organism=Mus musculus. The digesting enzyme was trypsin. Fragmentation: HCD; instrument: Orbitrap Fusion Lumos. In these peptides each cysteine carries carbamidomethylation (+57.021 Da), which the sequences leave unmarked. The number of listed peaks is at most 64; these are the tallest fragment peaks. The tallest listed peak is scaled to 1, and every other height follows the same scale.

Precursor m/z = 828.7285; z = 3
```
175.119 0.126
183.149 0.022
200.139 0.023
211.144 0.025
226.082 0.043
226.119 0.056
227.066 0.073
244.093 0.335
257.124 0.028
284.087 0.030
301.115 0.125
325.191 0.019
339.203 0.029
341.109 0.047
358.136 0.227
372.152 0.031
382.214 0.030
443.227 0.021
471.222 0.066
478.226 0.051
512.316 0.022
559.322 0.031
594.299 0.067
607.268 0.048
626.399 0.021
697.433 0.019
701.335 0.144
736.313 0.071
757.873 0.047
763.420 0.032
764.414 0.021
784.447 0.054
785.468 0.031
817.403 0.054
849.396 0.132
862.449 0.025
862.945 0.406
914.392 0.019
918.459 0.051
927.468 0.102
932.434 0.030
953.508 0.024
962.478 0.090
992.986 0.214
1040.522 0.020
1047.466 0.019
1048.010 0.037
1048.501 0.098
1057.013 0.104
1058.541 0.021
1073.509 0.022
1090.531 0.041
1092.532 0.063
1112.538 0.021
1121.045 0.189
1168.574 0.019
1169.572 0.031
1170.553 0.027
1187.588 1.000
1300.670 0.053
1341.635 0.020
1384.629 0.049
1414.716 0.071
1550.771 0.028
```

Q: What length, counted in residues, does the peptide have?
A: Peptide length = 22 residues.

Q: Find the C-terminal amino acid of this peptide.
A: R (arginine).

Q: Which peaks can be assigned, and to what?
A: [(175.119, "y(1)"), (183.149, "internal PL-CO"), (211.144, "internal PL"), (226.082, "b(2)-H2O"), (227.066, "b(2)-NH3"), (244.093, "b(2)"), (257.124, "internal QGA"), (284.087, "b(3)-NH3"), (301.115, "b(3)"), (372.152, "b(4)"), (559.322, "y(5)"), (701.335, "y(12)++"), (757.873, "y(13)++"), (817.403, "y(7)"), (862.945, "y(15)++"), (918.459, "y(16)-H2O++"), (927.468, "y(16)++"), (932.434, "y(8)"), (992.986, "y(17)++"), (1047.466, "y(9)"), (1048.010, "y(18)-H2O++"), (1057.013, "y(18)++"), (1092.532, "y(19)++"), (1112.538, "y(20)-NH3++"), (1121.045, "y(20)++"), (1384.629, "y(12)-NH3")]

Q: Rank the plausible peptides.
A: DQGAQMEPLLPTRN[Deamidated]DEEAVVDR
Reliability: very high, 98%

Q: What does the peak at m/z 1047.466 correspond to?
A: The signal at m/z 1047.466 is annotated y(9): the last 9 residues (NDEEAVVDR), charge 1+.

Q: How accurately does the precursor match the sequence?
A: theoretical_mz=828.7272; error=+1.5 ppm.